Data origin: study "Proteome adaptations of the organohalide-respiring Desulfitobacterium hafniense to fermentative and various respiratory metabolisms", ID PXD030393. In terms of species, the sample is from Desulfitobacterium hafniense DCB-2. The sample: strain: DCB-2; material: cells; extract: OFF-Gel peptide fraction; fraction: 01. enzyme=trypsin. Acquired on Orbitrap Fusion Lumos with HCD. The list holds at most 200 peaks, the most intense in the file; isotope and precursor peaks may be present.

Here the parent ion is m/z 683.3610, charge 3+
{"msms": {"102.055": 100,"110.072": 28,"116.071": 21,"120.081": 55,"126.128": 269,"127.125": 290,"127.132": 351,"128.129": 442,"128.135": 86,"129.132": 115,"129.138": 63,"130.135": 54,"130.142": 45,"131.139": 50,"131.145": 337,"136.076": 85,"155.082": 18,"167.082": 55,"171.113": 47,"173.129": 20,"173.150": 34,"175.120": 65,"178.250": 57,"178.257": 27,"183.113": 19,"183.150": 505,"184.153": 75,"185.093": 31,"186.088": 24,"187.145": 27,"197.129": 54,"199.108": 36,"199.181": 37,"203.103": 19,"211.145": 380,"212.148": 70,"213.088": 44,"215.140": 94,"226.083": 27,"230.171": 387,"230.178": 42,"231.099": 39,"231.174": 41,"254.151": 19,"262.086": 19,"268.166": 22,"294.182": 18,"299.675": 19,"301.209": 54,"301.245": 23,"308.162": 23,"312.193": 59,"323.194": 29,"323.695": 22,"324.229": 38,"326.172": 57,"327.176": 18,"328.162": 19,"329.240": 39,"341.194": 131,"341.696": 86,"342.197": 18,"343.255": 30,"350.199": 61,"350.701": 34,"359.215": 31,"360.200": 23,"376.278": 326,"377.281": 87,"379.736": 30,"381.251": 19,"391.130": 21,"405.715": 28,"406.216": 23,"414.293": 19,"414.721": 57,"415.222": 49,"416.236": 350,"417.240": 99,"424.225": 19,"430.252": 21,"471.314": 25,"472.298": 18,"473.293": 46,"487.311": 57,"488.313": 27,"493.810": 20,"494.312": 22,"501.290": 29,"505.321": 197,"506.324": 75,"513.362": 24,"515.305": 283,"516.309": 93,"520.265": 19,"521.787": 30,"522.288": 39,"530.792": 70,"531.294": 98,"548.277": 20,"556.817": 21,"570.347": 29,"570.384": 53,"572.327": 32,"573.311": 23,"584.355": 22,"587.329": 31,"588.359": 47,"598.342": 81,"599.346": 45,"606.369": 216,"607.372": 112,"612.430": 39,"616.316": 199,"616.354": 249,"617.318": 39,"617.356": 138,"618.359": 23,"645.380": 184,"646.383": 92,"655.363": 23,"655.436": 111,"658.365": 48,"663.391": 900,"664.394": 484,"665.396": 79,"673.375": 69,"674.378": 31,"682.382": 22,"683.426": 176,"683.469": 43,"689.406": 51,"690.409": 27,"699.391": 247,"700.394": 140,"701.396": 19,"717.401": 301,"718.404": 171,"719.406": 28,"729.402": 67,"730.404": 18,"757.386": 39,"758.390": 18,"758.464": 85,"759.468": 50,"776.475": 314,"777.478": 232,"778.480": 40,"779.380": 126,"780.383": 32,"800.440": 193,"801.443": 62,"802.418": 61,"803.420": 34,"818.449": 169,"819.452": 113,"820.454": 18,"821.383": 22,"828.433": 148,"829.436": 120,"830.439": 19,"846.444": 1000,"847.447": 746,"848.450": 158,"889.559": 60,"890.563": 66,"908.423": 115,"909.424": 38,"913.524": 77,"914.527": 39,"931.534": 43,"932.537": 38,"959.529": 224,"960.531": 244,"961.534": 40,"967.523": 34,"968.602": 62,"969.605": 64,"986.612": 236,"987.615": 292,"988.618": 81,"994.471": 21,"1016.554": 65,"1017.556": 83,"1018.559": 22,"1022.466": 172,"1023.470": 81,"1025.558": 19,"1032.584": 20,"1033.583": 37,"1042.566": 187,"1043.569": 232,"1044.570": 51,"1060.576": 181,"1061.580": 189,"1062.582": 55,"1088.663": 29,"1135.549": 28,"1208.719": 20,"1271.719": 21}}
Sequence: [TMT6plex]-EAADYENLIAAANIANR
Assignment confidence: highly likely, 90%
Modified residues: a TMT 6/10/11-plex tag on the N-terminus
Calculated mass: 2047.0537 Da
Cleavages seen: 14 of 16
Order taken from the database: N13-I14, A15-N16
Annotated peaks: y(1) +R = 175.120; y(3) +AN = 360.200; y(5) +NI = 587.329; y(6) +A = 658.365; y(7) +A = 729.402; y(8) +A = 800.440; y(9) +I = 913.524; b(1) +[TMT6plex]-E = 359.215; b(2) +A = 430.252; b(3) +A = 501.290; b(4) +D = 616.316; b(5) +Y = 779.380; b(6) +E = 908.423; b(7) +N = 1022.466; b(8) +L = 1135.549; a(3) = 473.293; a(7) = 994.471; imm(E) = 102.055; imm(Y) = 136.076; intact tag = 230.171; reporter = 126.128; reporter = 127.125; reporter = 127.132; reporter = 128.129; reporter = 128.135; reporter = 129.132; reporter = 129.138; reporter = 130.135; reporter = 130.142; reporter = 131.139; reporter = 131.145; intact tag isotope = 231.174; b(4) isotope = 617.318; y(7) isotope = 730.404; b(5) isotope = 780.383; y(8) isotope = 801.443; b(6) isotope = 909.424; y(9) isotope = 914.527; b(7) isotope = 1023.470